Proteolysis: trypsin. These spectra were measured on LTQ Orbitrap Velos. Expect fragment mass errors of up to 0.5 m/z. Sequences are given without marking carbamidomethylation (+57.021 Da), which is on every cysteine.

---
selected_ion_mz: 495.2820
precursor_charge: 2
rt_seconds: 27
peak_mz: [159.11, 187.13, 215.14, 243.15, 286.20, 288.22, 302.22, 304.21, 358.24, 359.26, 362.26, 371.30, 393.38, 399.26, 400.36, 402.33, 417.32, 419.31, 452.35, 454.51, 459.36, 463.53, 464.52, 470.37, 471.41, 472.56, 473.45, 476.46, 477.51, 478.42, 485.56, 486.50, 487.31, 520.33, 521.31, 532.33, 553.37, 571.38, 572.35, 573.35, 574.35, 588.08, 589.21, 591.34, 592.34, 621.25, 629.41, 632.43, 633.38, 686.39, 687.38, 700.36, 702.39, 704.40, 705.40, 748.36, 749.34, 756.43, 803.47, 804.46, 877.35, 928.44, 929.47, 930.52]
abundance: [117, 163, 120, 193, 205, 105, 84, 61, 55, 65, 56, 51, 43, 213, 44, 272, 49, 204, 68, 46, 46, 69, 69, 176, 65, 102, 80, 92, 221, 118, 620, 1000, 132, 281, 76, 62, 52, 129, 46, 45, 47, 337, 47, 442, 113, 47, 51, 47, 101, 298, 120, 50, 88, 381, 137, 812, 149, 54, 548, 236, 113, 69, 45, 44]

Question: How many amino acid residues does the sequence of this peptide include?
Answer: Number of residues: 11.

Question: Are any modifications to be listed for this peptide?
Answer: No, none.

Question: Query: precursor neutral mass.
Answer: Taking the proton mass 1.00728 off the m/z and then multiplying by 2 gives 988.549 Da.

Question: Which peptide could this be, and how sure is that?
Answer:
1) SVVLATGGASK, near certain

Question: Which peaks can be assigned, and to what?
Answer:
  486.50 precursor-H2O^2+
  803.47 y9
  591.34 y7
  704.40 y8
  686.39 y8-H2O
  520.33 y6
  402.33 y9^2+
  804.46 y9 isotope
  399.26 b4
  286.20 b3
  419.31 y5
  470.37 b5
  187.13 b2
  705.40 y8 isotope
  571.38 b6
  159.11 a2
  592.34 y7 isotope
  288.22 y3-NH3
  521.31 y6 isotope
  452.35 b5-H2O
  471.41 b5 isotope
  362.26 y4
  756.43 b9
  553.37 b6-H2O
  371.30 a4
  574.35 y7-NH3
  572.35 b6 isotope
  400.36 b4 isotope

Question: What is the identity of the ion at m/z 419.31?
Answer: The ion at m/z 419.31 is y5, corresponding to the last 5 residues (GGASK), charge 1+.

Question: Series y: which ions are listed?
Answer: y4, y5, y6, y7, y8 and y9.

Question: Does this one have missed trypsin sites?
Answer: No site was missed.